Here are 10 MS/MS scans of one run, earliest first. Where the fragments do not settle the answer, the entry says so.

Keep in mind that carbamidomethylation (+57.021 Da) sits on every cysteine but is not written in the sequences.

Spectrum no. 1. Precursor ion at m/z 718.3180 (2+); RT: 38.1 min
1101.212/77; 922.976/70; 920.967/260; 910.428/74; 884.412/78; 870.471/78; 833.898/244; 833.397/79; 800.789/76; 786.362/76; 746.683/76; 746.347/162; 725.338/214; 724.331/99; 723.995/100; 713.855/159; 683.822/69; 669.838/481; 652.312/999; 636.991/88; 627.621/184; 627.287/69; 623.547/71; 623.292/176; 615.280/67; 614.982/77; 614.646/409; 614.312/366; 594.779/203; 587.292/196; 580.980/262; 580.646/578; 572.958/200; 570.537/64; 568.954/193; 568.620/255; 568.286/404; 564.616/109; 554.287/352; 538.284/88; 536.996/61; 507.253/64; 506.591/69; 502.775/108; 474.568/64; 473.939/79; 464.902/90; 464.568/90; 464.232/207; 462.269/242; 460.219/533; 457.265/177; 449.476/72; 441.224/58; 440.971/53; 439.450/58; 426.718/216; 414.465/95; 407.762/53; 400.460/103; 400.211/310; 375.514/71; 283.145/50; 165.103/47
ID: unassigned

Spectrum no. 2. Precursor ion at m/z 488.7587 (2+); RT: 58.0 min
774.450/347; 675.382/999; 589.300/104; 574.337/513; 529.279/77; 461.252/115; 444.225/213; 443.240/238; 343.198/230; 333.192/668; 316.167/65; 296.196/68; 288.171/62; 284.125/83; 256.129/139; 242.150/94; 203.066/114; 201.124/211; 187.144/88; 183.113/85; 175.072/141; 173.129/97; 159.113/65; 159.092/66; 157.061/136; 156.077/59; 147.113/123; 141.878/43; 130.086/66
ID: no peptide assigned

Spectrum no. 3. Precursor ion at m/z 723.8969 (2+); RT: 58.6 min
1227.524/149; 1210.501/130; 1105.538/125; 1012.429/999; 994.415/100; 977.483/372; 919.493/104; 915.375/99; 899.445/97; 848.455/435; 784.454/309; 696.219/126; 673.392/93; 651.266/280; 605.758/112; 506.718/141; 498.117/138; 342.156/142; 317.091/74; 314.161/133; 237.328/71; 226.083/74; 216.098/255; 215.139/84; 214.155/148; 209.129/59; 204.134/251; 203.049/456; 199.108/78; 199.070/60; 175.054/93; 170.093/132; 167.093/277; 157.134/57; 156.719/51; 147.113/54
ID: none found

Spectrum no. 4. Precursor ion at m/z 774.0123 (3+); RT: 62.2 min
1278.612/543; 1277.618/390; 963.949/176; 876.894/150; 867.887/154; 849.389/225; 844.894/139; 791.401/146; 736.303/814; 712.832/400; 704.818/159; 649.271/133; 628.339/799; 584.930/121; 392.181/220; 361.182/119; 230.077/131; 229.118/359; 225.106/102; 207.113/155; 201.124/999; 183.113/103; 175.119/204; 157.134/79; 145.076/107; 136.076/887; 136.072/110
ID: unassigned

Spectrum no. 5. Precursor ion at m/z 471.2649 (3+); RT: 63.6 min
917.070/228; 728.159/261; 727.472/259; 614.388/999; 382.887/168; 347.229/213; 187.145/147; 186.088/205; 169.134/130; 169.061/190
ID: GQSDPVTIGPLTVK
Reliability: fairly high
Competing matches: none found
Labelled peaks: 169.061: b2-NH3 | 186.088: b2 | 347.229: y3 | 614.388: y6 | 727.472: y7

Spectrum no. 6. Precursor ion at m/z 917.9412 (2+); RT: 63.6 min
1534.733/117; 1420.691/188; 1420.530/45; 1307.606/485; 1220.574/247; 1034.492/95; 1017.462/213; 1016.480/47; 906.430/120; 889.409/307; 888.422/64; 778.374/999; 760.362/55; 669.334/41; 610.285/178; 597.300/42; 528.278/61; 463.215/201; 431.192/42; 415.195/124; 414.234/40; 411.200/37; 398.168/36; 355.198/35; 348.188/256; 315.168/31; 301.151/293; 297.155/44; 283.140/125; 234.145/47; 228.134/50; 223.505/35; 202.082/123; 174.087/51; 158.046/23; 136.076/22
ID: NSVNLSWQQPAFDGGSK
Reliability: high
Competing matches: none found
Labelled peaks: 174.087: a2 | 202.082: b2 | 228.134: NL internal | 234.145: y2 | 283.140: b3-H2O | 297.155: QPA internal | 301.151: b3 | 315.168: NLS internal | 348.188: y4 | 398.168: b4-NH3 | 414.234: SVNL internal | 415.195: b4 | 431.192: PAFD internal | 463.215: y5 | 528.278: b5 | 597.300: b6-H2O | 610.285: y6 | 760.362: y8-H2O | 778.374: y8 | 888.422: y9-H2O | 889.409: y9-NH3 | 906.430: y9 | 1016.480: y10-H2O | 1017.462: y10-NH3 | 1034.492: y10 | 1220.574: y11 | 1307.606: y12 | 1420.691: y13 | 1534.733: y14

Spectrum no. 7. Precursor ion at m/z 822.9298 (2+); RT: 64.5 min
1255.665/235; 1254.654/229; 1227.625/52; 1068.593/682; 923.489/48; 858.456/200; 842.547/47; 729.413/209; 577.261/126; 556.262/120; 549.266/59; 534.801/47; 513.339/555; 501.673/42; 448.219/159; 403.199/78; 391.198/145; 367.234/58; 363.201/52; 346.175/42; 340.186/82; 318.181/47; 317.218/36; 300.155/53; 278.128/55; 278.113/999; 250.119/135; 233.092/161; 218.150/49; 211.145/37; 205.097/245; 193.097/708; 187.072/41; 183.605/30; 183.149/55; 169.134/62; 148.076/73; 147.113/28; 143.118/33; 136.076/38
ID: no reliable match

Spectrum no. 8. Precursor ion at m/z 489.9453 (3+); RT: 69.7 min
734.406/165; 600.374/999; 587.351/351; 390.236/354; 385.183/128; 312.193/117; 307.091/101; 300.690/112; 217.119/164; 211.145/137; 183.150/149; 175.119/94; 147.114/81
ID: GNNVLADAIPITAAK
Reliability: fairly high
Competing matches: none found
Labelled peaks: 147.114: y1 | 183.150: IP-CO internal | 211.145: IP internal | 300.690: y6 2+ | 312.193: PIT internal | 385.183: b4 | 390.236: y4 | 600.374: y6

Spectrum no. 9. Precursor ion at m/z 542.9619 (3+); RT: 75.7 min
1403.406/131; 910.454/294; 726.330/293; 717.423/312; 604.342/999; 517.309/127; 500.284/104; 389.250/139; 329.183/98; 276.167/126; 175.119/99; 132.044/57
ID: (pyro)-QLDEKEALISQLTR
Reliability: high
Competing matches: none found
Labelled peaks: 175.119: y1 | 276.167: y2 | 329.183: KEA internal | 389.250: y3 | 500.284: y4-NH3 | 517.309: y4 | 604.342: y5 | 717.423: y6 | 726.330: b6 | 910.454: b8

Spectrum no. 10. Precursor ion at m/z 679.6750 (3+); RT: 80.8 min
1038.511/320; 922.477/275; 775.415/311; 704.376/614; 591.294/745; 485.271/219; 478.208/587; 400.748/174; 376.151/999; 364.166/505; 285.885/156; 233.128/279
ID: QALATPSAPYDFALLNCGK
Reliability: fairly high
Competing matches: none found
Labelled peaks: 364.166: y3 | 376.151: PYD internal | 478.208: y4 | 485.271: b5 | 591.294: y5 | 704.376: y6 | 775.415: y7 | 922.477: y8

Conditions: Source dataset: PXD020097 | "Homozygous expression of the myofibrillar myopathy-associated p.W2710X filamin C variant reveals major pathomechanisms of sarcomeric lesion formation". The sample material stems from Mus musculus. Conditions of this sample: material: soleus muscle fiber sarcoplasm, laser-microdissected; extract: tryptic digest. Digested with trypsin. The experiment used Q Exactive as its mass spectrometer.